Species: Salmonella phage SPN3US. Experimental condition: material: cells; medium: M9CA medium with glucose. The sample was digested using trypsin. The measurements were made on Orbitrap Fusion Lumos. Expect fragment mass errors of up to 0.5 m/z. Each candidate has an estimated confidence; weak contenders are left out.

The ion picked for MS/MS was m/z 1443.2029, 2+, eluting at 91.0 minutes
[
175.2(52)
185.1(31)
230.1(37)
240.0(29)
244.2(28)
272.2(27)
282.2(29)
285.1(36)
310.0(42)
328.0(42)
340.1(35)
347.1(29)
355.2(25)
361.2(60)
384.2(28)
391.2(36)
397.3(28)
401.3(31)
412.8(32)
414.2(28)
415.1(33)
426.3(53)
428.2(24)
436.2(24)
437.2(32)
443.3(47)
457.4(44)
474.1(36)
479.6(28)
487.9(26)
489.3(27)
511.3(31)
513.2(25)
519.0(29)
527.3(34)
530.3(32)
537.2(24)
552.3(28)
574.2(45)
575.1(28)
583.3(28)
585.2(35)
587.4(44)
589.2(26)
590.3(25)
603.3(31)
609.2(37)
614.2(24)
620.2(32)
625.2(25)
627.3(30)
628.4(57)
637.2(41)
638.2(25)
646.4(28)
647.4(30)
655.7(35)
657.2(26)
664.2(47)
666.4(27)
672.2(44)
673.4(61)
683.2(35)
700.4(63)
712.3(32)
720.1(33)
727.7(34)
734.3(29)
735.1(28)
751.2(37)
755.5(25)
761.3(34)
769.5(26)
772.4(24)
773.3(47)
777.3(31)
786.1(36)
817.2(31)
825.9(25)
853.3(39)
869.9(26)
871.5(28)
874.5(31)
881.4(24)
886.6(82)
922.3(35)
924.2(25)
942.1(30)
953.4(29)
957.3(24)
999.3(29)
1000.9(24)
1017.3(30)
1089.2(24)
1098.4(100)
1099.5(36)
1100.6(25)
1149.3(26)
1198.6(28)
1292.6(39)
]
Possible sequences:
1) LAETWAYC[Carbamidomethyl]LQQTQGHPDADLLLWR (confidence 0.99)
Modified residues: carbamidomethylation on C8; Chemical formula: C130H193N35O38S; Theoretical neutral mass: 2884.3966 Da; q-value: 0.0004; Residues the ladder does not order: L1-A2, E3-T4, W5-A6, Y7-Q11, T12-Q13, G14-H15, P16-D17, A18-D19
Labelled peaks:
175.2	y1
185.1	b2
361.2	y2
397.3	b4-H2O
415.1	b4
474.1	y3
583.3	b5-H2O
587.4	y4
672.2	b6
700.4	y5
761.3	y13^2+
886.6	y7
1098.4	y9
1099.5	y9 M+1
1292.6	y11